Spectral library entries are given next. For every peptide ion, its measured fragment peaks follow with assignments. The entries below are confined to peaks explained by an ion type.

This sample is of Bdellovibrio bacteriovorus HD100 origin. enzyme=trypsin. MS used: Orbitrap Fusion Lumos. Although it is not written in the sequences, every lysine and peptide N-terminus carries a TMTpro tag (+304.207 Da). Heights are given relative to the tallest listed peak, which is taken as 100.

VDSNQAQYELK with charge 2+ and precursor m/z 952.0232
305.2134 29 intact tag
376.2864 19 a1
404.2824 45 b1
451.3196 100 y1
519.3088 57 b2
564.4037 44 y2
606.3397 12 b3
675.4355 8 y3-H2O
692.3881 5 a4
693.4520 40 y3
720.3862 23 b4
820.4473 10 a5
848.4418 42 b5
856.5089 44 y4
891.4811 9 a6
919.4783 43 b6
943.0172 21 parent-H2O 2+
943.5098 41 parent-NH3 2+
984.5692 21 y5
1019.5433 13 a7
1037.5883 5 y6-H2O
1047.5383 48 b7
1055.6046 34 y6
1165.6508 3 y7-H2O
1166.6284 6 y7-NH3
1182.6102 7 a8
1183.6562 8 y7
1210.5992 22 b8
1297.7059 6 y8
1311.6500 5 a9
1322.6180 6 b9-NH3
1339.6410 46 b9
1384.7432 19 y9
1452.7314 22 b10
1499.7678 19 y10
Estimated confidence: 99%

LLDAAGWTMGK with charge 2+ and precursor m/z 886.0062
305.2136 25 intact tag
390.3026 28 a1
418.2976 80 b1
451.3188 26 y1
503.3867 4 a2
508.3403 59 y2
531.3813 34 b2
639.3804 43 y3
646.4080 100 b3
689.4527 5 a4
717.4447 45 b4
722.4148 3 y4-H2O
740.4276 60 y4
760.4854 6 a5
788.4816 47 b5
845.5030 42 b6
877.0005 13 parent-H2O 2+
926.5057 23 y5
965.5107 3 y6-H2O
983.5274 56 y6
1003.5858 25 a7
1031.5825 29 b7
1054.5657 28 y7
1107.5825 3 y8-H2O
1114.6178 12 b8-H2O
1125.6017 49 y8
1132.6300 25 b8
1240.6294 23 y9
1245.6631 5 b9-H2O
1263.6674 11 b9
1320.6902 8 b10
1353.7119 26 y10
Estimated confidence: 99%

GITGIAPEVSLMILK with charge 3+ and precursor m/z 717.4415
199.1075 3 int(PE-CO)
217.1364 3 int(LM-CO)
227.1022 16 int(PE)
245.1314 2 int(LM)
298.1397 5 int(APE)
305.2142 2 intact tag
326.1704 10 int(PEV)
332.1624 1 int(SLM)
362.2353 1 b1
413.2021 6 int(PEVS)
451.3194 41 y1
475.3194 4 b2
526.2878 1 int(PEVSL)
564.4032 43 y2
576.3666 4 b3
633.3886 16 b4
657.3288 1 int(PEVSLM)
677.4873 20 y3
746.4718 35 b5
789.5154 2 a6
808.5275 17 y4
817.5089 100 b6
921.6113 2 y5
1008.6419 4 y6
1043.6031 9 b8
1142.6671 2 b9
1211.6929 8 b10-H2O
1229.7026 2 b10
Estimated confidence: 99%

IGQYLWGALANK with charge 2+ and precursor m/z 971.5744
305.2137 30 intact tag
349.1510 7 int(GQY)
390.3040 22 a1
418.2981 69 b1
451.3198 43 y1
475.3195 20 b2
565.3630 50 y2
575.3823 15 a3
603.3790 52 b3
636.3998 58 y3
738.4480 27 a4
749.4848 43 y4
766.4409 51 b4
820.5213 29 y5
851.5314 22 a5
877.5404 61 y6
879.5248 100 b5
962.5665 14 parent-H2O 2+
963.0609 20 parent-NH3 2+
1037.6099 13 a6
1063.6213 55 y7
1065.6027 39 b6
1122.6293 25 b7
1176.7078 21 y8
1193.6603 38 b8
1306.7572 23 b9
1339.7782 12 y9
1377.7775 22 b10
1524.8518 20 y11
Estimated confidence: 99%

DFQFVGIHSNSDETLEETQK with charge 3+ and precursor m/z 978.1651
110.0710 32 Imm-H
420.2398 22 b1
451.3191 63 y1
579.3751 30 y2
624.8362 34 b8 2+
680.4242 46 y3
695.3679 39 b3
809.4668 31 y4
826.4024 29 b12 2+
842.4324 59 b4
890.9282 24 b13 2+
932.4495 24 b14-H2O 2+
932.9387 26 b14-NH3 2+
938.5117 31 y5
941.5039 30 b5
972.4900 28 parent-NH3 3+
998.5220 100 b6
1051.5911 26 y6
1111.6089 62 b7
1152.6326 20 y7
1248.6592 22 b8
1684.7955 20 y12
Estimated confidence: 99%